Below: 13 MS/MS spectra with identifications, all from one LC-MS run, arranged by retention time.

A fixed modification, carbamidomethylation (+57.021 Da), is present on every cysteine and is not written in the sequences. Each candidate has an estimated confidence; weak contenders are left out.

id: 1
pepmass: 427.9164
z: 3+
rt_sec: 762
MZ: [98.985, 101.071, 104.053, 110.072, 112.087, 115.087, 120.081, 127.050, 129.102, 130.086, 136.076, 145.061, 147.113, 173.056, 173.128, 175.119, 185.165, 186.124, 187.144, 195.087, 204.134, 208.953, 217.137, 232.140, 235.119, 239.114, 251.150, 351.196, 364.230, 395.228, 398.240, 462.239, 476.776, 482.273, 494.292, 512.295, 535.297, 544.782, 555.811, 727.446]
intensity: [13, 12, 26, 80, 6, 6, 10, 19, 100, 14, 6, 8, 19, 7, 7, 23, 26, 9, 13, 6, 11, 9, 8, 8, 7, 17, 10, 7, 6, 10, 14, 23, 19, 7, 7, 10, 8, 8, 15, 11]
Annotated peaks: 129.102 y1-H2O; 110.072 imm(H); 185.165 a2; 104.053 imm(M); 462.239 y4; 147.113 y1; 398.240 y4-CH4SO; 130.086 y1-NH3; 535.297 y10++
Rank 1: VLHTLAGKPM(+15.99)AK (confidence 90%)

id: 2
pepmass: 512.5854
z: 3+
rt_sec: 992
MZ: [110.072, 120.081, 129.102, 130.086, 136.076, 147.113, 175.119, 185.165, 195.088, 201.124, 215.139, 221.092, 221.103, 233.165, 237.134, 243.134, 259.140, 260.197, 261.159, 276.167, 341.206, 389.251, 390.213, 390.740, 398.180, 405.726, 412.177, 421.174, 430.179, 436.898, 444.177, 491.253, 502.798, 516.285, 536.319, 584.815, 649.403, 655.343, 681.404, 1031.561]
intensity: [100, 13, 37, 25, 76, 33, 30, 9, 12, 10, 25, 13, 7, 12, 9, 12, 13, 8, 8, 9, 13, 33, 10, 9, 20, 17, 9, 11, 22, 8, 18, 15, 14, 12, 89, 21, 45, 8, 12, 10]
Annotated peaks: 110.072 imm(H); 536.319 y4; 136.076 imm(Y); 649.403 y5; 389.251 y3; 175.119 y1; 215.139 internal IT; 584.815 y10++; 444.177 b8++; 491.253 p-CH4SO+++; 259.140 y2-NH3; 120.081 imm(F); 221.092 b2; 516.285 y9++; 233.165 internal LF-CO; 195.088 internal HG; 390.213 y10+++; 1031.561 y9; 276.167 y2; 261.159 internal LF
Rank 1: YGM(+15.99)HGTSHLFITR (confidence 99%)

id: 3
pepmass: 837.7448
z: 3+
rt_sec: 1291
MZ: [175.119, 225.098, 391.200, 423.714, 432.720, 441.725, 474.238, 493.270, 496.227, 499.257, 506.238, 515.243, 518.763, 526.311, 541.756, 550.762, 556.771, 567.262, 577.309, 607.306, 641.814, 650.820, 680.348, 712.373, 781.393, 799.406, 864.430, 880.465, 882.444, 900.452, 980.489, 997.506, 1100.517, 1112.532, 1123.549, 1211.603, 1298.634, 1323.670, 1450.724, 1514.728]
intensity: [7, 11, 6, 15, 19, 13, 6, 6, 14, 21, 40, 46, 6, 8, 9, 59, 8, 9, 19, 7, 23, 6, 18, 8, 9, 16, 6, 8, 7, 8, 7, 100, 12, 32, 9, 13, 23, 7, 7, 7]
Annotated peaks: 997.506 y9; 550.762 b10++; 515.243 b9++; 506.238 b9-H2O++; 1112.532 y10; 641.814 b12-H2O++; 1298.634 y12; 499.257 y9++; 432.720 b8-H2O++; 680.348 b6; 799.406 y7; 496.227 b4; 441.725 b8++; 1211.603 y11; 1100.517 b10; 225.098 internal SH; 567.262 b5; 541.756 b10-H2O++; 781.393 b7; 900.452 y8; 526.311 y4; 712.373 y6; 556.771 y10++; 1514.728 b14; 1450.724 b14-CH4SO; 607.306 b11++; 175.119 y1; 882.444 b8; 980.489 y9-NH3; 391.200 b7++; 650.820 b12++; 864.430 b8-H2O
Rank 1: RSHDALTTM(+15.99)ALSVDPTSGETHLR (confidence 99%)

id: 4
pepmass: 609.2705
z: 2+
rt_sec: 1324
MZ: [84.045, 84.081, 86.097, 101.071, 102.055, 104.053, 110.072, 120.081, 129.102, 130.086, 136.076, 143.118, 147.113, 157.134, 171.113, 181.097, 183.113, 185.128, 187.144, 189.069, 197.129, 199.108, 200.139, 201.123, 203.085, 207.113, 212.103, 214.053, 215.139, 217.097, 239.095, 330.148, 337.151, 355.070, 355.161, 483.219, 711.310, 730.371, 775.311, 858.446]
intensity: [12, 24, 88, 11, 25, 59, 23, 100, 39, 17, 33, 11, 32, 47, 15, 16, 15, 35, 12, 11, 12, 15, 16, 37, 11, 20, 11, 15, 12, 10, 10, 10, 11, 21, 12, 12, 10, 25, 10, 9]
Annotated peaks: 86.097 imm(L/I); 104.053 imm(M); 129.102 y1-H2O; 136.076 imm(Y); 147.113 y1; 84.081 imm(K-NH3); 130.086 y1-NH3; 775.311 y6; 330.148 b3; 711.310 y6-CH4SO
Rank 1: MPTLSAM(+15.99)CYK (confidence 90%)

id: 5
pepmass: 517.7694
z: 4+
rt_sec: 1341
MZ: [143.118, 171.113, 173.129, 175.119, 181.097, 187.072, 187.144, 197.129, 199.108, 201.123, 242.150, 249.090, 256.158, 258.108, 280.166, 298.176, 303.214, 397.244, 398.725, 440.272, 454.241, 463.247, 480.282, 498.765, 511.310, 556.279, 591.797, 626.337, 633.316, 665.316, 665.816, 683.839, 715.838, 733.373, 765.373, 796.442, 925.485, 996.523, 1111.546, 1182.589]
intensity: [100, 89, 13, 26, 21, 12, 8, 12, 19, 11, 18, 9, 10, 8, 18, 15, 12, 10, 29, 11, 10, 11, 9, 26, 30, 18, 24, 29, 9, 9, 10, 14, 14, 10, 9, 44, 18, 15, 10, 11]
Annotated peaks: 143.118 a2; 171.113 b2; 796.442 y7; 511.310 y4; 626.337 y5; 398.725 y7++; 498.765 y9++; 175.119 y1; 591.797 y11++; 181.097 internal PT-H2O; 199.108 internal PT; 280.166 internal PTV-H2O; 925.485 y8; 242.150 b3; 556.279 y10++; 996.523 y9; 298.176 internal PTV; 683.839 y13-CH4SO++; 715.838 y13++; 173.129 internal TV-CO; 303.214 y2; 187.072 internal AD; 1182.589 y11; 440.272 y3; 201.123 internal TV; 463.247 y8++; 397.244 internal PTVV; 454.241 y8-H2O++; 665.816 y12++ isotope; 1111.546 y10; 256.158 y4++; 733.373 y14-CH4SO++; 765.373 y14++; 665.316 y12++; 633.316 y18+++; 249.090 internal TM(+15.99); 258.108 internal ADA
Rank 1: GLAPTVVTM(+15.99)ADAEGLDAHKR (confidence 99%)

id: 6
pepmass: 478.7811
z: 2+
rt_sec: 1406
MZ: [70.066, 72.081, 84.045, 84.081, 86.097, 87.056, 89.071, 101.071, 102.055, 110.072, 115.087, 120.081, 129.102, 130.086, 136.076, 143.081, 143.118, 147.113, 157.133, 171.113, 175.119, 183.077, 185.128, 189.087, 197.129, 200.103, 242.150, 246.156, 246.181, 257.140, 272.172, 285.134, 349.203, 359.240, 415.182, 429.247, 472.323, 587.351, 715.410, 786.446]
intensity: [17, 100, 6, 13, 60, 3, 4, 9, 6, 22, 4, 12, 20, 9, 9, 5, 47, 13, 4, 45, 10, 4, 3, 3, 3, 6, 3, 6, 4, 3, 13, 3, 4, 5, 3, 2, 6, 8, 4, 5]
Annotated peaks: 72.081 imm(V); 86.097 imm(L/I); 143.118 a2; 171.113 b2; 175.119 y1; 101.071 imm(Q); 587.351 y5; 200.103 internal AQ; 246.156 y2; 472.323 y4; 84.045 imm(Q-NH3); 786.446 y7; 143.081 internal AA; 359.240 y3; 115.087 internal AA-CO; 349.203 y6-H2O++; 715.410 y6; 157.133 internal LA-CO; 242.150 b3; 185.128 internal LA; 429.247 y8++
Rank 1: VAAQDLLAR (confidence 99%)

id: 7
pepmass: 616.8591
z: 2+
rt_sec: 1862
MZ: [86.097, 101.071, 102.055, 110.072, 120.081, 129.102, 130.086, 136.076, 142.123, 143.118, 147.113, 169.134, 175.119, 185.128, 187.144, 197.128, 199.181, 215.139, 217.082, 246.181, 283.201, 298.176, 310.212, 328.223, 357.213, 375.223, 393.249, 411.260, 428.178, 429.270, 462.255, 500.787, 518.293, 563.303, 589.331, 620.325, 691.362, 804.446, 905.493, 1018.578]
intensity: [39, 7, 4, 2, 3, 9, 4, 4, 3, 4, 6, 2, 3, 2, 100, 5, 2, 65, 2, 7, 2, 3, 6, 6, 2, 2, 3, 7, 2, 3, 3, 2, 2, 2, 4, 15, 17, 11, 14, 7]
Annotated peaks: 187.144 a2; 215.139 b2; 86.097 imm(L/I); 691.362 y7; 620.325 y6; 905.493 y9; 804.446 y8; 129.102 y1-H2O; 246.181 y2; 1018.578 y10; 411.260 b4-H2O; 147.113 y1; 328.223 b3; 310.212 b3-H2O; 197.128 b2-H2O; 102.055 imm(E); 130.086 y1-NH3; 462.255 y4; 429.270 b4; 563.303 y5; 217.082 internal SE; 357.213 y3-H2O; 500.787 y10-H2O++; 185.128 internal LA; 375.223 y3
Rank 1: TLLTLAGTSEVK (confidence 99%)

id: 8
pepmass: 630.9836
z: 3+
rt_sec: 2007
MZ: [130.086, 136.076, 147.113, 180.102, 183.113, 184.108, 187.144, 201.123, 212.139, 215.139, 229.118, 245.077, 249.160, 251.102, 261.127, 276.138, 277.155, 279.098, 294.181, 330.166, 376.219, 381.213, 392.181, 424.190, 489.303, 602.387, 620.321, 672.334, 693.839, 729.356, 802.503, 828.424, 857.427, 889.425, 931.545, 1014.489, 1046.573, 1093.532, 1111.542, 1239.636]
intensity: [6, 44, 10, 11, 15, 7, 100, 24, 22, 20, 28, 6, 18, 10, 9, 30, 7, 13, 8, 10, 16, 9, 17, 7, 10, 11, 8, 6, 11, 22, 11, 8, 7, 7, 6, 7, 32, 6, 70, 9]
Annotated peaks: 1111.542 y11; 136.076 imm(Y); 276.138 internal M(+15.99)K; 229.118 b2; 201.123 a2; 729.356 y7; 392.181 b3; 279.098 internal DY; 693.839 y13++; 251.102 internal DY-CO; 147.113 y1; 1239.636 y12; 261.127 internal IM(+15.99); 381.213 y3; 828.424 y8; 294.181 y2; 620.321 y12++; 277.155 y2-NH3; 889.425 y16++; 857.427 y16-CH4SO++; 424.190 internal YIM(+15.99); 1014.489 y10; 1093.532 y11-H2O; 130.086 y1-NH3; 672.334 y6
Rank 1: IDYIM(+15.99)KPGEVGSGFSFK (confidence 99%)

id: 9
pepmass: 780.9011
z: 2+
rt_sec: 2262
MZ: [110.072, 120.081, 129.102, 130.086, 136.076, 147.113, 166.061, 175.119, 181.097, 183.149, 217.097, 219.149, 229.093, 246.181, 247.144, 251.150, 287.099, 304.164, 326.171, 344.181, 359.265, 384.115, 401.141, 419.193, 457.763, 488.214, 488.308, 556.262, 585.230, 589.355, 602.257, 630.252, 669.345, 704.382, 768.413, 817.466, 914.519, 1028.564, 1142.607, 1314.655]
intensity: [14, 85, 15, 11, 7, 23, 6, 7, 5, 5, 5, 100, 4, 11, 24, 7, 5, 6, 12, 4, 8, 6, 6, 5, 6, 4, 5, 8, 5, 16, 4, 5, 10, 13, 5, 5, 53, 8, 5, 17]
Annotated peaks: 219.149 a2; 120.081 imm(F); 914.519 y8; 247.144 b2; 147.113 y1; 1314.655 y12; 589.355 y5; 129.102 y1-H2O; 704.382 y6; 326.171 internal PLD; 246.181 y2; 130.086 y1-NH3; 669.345 internal PLDTEL; 359.265 y3; 556.262 internal PLDTE; 1028.564 y9; 457.763 y8++; 304.164 b3; 401.141 internal GDNN; 817.466 y7; 419.193 b4; 488.308 y4; 1142.607 y10; 287.099 internal GDN; 630.252 b6-NH3; 229.093 internal NN; 344.181 internal TEL
Rank 1: FVGDNNPLDTELVK (confidence 99%)

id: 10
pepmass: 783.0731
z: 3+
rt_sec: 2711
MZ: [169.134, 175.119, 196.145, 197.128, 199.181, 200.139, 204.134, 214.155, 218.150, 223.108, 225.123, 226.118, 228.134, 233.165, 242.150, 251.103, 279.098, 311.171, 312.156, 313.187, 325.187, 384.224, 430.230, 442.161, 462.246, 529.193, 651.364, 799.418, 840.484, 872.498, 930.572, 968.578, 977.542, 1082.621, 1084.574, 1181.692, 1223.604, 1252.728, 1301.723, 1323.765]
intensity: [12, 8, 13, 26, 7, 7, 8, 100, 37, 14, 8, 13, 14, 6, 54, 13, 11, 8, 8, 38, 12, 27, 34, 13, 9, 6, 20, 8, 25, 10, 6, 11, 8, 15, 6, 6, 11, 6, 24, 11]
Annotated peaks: 214.155 a2; 242.150 b2; 218.150 y2; 430.230 y4; 840.484 y8; 1301.723 y12; 651.364 y12++; 223.108 internal SY-CO; 228.134 internal QV; 226.118 internal PQ; 251.103 internal SY; 442.161 internal YYD; 325.187 internal PQV; 279.098 internal YD; 462.246 internal PQVH; 311.171 b3-H2O; 225.123 b2-NH3; 312.156 b3-NH3; 977.542 y9; 200.139 y2-H2O; 529.193 internal SYYD
Rank 1: QISYYDYLPQVHPSIIPDAK (confidence 90%)

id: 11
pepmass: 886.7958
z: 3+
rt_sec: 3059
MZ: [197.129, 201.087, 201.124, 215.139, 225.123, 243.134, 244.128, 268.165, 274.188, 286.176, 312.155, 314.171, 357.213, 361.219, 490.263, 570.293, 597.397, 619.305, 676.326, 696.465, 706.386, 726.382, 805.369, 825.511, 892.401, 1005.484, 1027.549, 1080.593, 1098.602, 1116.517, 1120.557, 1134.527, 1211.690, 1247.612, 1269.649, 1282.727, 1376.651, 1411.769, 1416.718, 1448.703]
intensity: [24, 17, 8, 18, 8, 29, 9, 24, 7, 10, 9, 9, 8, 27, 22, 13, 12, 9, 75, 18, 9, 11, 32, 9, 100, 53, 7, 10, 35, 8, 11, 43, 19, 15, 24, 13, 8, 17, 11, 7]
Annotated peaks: 892.401 y8; 676.326 y6; 1005.484 y9; 1134.527 y10; 1098.602 b10; 805.369 y7; 243.134 internal IE; 361.219 y3; 490.263 y4; 1211.690 b11; 696.465 b6; 201.087 internal AE; 1411.769 b13; 1247.612 y11; 1282.727 b12; 597.397 b5; 1080.593 b10-H2O; 825.511 b7; 706.386 b13++; 619.305 y5; 314.171 internal IAE; 225.123 internal IE-H2O; 1116.517 y10-H2O; 1376.651 y12; 201.124 internal IS; 274.188 y2
Rank 1: KLIELVEESGIAELEISEGEESVR (confidence 99%)
Likely co-fragmented peptide: ITAAFGGGASTIGVFFEK (2+, m/z 886.97): 215.139 b2; 286.176 b3; 357.213 b4; 570.293 y4; 726.382 y6; 1027.549 y9; 1269.649 y13; 1416.718 y14

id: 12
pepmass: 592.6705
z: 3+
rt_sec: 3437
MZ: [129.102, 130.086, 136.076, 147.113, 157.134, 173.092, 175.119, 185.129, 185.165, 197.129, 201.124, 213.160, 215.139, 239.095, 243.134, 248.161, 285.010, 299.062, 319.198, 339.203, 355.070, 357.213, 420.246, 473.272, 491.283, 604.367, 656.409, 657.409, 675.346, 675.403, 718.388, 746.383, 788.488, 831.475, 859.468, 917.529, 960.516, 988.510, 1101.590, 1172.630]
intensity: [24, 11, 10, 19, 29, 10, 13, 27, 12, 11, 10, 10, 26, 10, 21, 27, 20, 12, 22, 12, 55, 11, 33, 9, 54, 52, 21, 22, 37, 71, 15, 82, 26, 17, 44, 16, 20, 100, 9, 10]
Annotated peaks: 988.510 b8; 746.383 b6; 675.403 y7; 491.283 y5; 604.367 y6; 859.468 b7; 675.346 b5; 420.246 y4; 157.134 internal AL-CO; 185.129 internal AL; 248.161 y2; 215.139 internal LE-CO; 788.488 y8; 129.102 y1-H2O; 319.198 y3; 243.134 internal LE; 960.516 a8; 147.113 y1; 831.475 a7; 917.529 y9; 718.388 a6; 130.086 y1-NH3; 357.213 internal ALAT; 173.092 internal AT; 1172.630 b10; 473.272 y5-H2O; 1101.590 b9
Rank 1: ERIFEALEIALATATK (confidence 99%)

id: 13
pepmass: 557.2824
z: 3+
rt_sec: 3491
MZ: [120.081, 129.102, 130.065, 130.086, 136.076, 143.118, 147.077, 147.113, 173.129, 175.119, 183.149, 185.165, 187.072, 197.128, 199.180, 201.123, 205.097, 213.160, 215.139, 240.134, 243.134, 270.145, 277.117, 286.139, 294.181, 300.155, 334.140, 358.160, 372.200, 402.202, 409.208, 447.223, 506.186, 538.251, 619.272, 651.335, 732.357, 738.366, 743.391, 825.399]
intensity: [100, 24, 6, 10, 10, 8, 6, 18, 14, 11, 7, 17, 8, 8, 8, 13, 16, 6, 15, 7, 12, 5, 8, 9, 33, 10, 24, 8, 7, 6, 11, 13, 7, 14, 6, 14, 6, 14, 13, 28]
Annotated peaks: 120.081 imm(F); 294.181 y2; 825.399 y7; 129.102 y1-H2O; 334.140 b3; 147.113 y1; 205.097 b2; 215.139 internal EI-CO; 173.129 internal LS-CO; 651.335 y5; 738.366 y6; 538.251 y4; 447.223 b4; 201.123 internal LS; 243.134 internal EI; 409.208 y3; 300.155 internal GEI; 130.086 y1-NH3; 286.139 internal IDG; 187.072 internal GE; 358.160 internal LED; 732.357 b7
Rank 1: FGEIIDGLSSLEDFK (confidence 99%)

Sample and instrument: Taxonomy: Aliivibrio salmonicida LFI1238. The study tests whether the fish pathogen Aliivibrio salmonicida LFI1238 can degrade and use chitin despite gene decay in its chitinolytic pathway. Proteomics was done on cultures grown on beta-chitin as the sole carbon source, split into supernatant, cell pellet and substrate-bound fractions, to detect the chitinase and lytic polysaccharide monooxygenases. Cultures in minimal medium with 1% beta-chitin harvested at mid-exponential phase; supernatant, pellet and chitin-bound fractions; BugBuster lysis, TCA precipitation, short SDS-gel cleanup, in-gel trypsin digestion, C18 ZipTip; label-free LC-MS/MS on Q Exactive. Sample conditions: strain: LFI1238; medium: minimal medium with 1% beta-chitin as sole carbon source; time: mid-exponential phase. Proteolytic enzyme: trypsin. Instrument: Q Exactive; fragmentation: HCD.